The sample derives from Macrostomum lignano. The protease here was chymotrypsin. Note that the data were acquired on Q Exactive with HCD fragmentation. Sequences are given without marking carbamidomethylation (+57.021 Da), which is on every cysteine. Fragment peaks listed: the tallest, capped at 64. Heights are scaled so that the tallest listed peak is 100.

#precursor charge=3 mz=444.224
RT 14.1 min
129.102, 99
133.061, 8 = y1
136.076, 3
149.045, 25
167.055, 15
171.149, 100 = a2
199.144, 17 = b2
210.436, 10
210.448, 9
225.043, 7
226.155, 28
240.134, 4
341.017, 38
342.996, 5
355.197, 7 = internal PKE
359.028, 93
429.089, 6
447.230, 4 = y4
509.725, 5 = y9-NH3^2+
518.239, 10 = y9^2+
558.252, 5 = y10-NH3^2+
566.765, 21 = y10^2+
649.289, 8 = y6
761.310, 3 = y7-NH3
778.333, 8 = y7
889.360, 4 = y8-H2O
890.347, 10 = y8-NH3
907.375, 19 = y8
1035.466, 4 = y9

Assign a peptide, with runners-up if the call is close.
VVPKEESDRSAN
Probability: 0.99

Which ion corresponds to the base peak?
The peak at m/z 171.149 is assigned to a2, which represents the first 2 residues (VV), charge 1+, minus CO.

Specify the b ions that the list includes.
b2.